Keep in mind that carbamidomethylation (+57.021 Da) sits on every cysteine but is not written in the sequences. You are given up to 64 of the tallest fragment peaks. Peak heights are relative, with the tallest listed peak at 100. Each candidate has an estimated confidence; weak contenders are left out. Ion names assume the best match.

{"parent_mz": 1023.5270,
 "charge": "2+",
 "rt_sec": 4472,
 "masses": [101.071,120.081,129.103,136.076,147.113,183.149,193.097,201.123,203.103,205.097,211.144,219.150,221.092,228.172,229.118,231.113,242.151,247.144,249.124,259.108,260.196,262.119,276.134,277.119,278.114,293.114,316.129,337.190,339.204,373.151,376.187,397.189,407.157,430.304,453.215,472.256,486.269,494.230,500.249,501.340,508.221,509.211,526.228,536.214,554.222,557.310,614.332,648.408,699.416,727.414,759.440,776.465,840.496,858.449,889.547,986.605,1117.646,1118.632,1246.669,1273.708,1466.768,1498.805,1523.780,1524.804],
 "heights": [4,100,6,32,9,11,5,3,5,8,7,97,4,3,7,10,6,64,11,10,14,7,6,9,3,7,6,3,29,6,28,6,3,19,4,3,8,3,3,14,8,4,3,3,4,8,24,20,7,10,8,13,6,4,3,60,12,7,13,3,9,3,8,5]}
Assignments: 147.113 y1, 260.196 y2, 430.304 y4, 501.340 y5, 648.408 y6, 776.465 y7, 889.547 y8, 986.605 y9, 1117.646 y10, 1466.768 y13, 1523.780 y14, 247.144 b2, 376.187 b3, 129.103 y1-H2O, 759.440 y7-NH3, 219.150 a2, 183.149 internal PI-CO, 193.097 internal GY-CO, 201.123 internal VE-CO, 205.097 internal FG, 211.144 internal PI, 221.092 internal GY, 229.118 internal VE, 242.151 internal IQ, 249.124 internal EF-CO, 259.108 internal EF-H2O, 262.119 internal FGG, 276.134 internal QF, 277.119 internal EF, 278.114 internal GGY, 293.114 internal YE, 339.204 internal PIQ, 407.157 internal GGYE, 486.269 internal PIQF, 557.310 internal PIQFA, 614.332 internal PIQFAG, 101.071 immonium Q, 120.081 immonium F, 136.076 immonium Y
Proposed sequence: FVEFGGYEMPIQFAGIIK - 99%
PTMs: none
Precursor mass error: +3.0 ppm
Bond coverage: 13 of 17
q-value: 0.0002

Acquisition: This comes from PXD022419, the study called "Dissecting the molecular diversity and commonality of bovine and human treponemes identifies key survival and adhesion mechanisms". Sample conditions: organism: Treponema pedis; material: cell pellet. Enzyme: trypsin. Instrument for these spectra: Q Exactive.